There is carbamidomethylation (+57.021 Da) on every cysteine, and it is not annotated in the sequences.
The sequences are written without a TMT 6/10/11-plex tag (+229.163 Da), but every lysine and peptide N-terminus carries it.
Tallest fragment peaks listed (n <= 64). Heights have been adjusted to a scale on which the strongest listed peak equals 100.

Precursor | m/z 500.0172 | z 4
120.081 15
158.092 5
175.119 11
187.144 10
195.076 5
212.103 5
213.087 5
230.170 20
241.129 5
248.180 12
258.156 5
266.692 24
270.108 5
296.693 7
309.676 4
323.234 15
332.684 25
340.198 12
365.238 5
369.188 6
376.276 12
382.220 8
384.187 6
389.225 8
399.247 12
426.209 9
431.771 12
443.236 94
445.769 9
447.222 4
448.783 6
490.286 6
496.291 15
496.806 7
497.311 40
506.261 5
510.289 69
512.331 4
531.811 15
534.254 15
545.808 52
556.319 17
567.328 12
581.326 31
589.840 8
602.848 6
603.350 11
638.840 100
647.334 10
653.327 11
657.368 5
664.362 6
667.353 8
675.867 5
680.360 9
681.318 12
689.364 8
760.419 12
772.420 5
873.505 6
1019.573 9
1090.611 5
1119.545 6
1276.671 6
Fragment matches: 175.119 y1 +R, 664.362 b3 +YRD, 332.684 b3^2+, 389.225 b4^2+ +L, 445.769 b5^2+ +I, 1019.573 b6 +E, 510.289 b6^2+, 1090.611 b7 +A, 545.808 b7^2+, 581.326 b8^2+ +A, 1276.671 b9 +D, 638.840 b9^2+, 689.364 b10^2+ +T, 158.092 y1-NH3, 258.156 y2-CH4SO, 443.236 y4-CH4SO, 556.319 y5-CH4SO, 657.368 y6-CH4SO, 647.334 b3-NH3, 760.419 b4-NH3, 873.505 b5-NH3, 680.360 b10-H2O^2+, 365.238 a1, 230.170 intact tag
Sequences that fit:
1) YRDLIEAADTIGQM[+15.9949]R [very likely, 90%]
Molecular formula: C82[13C]4H142N23[15N]O28S
Intensity explained: 58%
Bonds covered: 9 of 14
Organism: Homo sapiens
Order not shown by the fragments: Y1-D3, I11-M14

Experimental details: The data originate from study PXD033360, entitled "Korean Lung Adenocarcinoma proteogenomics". The sample originates from Homo sapiens. Sample details: material: lung tissue; clinical group: never-smoker lung adenocarcinoma without EGFR or ALK alteration; extract: tryptic peptides, high-pH reversed-phase fraction, global proteome; fraction: 23. Proteins were proteolysed with trypsin. The mass spectrometer used was Q Exactive, with HCD as the fragmentation method.